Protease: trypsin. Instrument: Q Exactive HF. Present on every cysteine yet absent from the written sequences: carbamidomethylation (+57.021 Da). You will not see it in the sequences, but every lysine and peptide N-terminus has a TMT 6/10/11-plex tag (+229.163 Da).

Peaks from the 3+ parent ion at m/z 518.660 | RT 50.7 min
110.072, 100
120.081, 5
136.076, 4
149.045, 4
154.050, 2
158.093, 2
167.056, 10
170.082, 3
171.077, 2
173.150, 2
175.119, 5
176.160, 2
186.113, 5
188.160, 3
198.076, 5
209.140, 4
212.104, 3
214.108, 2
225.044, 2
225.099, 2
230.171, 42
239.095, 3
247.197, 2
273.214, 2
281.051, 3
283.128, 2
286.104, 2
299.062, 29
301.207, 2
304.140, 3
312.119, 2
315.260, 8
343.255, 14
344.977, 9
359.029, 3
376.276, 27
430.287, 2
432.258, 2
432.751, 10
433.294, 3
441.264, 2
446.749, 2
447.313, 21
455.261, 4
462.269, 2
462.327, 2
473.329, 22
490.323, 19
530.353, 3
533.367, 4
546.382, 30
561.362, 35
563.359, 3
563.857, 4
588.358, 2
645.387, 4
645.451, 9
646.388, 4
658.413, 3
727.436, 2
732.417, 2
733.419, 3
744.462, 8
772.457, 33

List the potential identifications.
IFAPNHVVAK, 99%

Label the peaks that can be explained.
376.276 → y1
447.313 → y2
546.382 → y3
645.451 → y4
343.255 → b1
490.323 → b2
561.362 → b3
658.413 → b4
772.457 → b5
455.261 → b6^2+
430.287 → y2-NH3
446.749 → b6-NH3^2+
315.260 → a1
462.327 → a2
533.367 → a3
744.462 → a5
212.104 → int. PN
110.072 → Imm-H
120.081 → Imm-F
230.171 → whole tag

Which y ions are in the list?
y1, y2, y3 and y4.

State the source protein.
Large ribosomal subunit protein eL20 (Rpl18a, P62717), residues 32 to 41.

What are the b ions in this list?
b1, b2, b3, b4, b5 and b6.